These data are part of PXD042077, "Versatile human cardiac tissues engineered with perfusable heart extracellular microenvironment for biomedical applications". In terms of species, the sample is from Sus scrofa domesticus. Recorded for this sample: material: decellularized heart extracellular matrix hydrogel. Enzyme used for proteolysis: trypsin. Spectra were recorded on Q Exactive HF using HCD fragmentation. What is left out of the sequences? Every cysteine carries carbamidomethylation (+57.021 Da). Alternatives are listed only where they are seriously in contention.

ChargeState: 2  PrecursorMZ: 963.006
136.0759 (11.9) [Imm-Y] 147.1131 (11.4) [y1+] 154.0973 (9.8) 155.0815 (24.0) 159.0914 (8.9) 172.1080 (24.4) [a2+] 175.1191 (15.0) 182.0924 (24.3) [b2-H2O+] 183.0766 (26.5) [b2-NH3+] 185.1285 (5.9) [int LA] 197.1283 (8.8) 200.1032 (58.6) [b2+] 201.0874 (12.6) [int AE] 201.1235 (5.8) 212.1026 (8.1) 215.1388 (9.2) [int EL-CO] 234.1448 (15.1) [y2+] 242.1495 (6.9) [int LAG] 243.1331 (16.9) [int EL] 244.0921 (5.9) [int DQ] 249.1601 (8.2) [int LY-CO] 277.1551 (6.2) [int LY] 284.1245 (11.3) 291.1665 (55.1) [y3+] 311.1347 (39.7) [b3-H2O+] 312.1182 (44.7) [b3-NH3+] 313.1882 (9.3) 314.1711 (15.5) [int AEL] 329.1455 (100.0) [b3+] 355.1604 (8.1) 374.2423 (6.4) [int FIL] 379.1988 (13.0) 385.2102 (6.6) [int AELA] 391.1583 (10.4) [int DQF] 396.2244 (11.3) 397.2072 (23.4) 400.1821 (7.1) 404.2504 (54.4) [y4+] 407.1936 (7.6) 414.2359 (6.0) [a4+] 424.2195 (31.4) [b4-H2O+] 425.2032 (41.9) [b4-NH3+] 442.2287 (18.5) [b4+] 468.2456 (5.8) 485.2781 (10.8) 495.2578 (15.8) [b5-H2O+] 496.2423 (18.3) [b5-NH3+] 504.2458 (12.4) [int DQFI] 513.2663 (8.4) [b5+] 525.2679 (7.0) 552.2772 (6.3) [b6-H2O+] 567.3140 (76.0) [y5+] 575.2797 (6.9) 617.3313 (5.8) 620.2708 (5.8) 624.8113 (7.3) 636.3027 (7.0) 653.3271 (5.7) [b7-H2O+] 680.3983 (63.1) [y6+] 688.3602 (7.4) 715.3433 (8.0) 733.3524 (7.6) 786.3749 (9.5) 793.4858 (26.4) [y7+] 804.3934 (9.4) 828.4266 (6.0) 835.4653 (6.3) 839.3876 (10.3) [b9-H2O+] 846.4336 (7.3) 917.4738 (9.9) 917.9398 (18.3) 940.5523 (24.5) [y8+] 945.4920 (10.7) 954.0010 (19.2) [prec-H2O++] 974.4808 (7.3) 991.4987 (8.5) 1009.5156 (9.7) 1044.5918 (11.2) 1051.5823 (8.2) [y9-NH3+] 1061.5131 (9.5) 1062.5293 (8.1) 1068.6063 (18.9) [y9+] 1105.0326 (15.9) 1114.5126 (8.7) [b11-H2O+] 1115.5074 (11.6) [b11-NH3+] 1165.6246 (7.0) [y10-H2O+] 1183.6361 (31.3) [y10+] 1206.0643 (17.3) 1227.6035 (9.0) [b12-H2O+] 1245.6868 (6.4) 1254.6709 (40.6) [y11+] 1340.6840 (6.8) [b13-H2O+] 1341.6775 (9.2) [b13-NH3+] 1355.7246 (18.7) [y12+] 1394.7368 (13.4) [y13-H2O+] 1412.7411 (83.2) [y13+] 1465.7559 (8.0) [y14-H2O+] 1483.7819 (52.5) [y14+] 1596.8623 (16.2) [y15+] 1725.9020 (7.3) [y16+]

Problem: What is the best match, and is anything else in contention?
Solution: QAELAGTADQFILYLGSK
Confidence: high

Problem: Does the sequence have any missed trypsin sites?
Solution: The peptide contains none.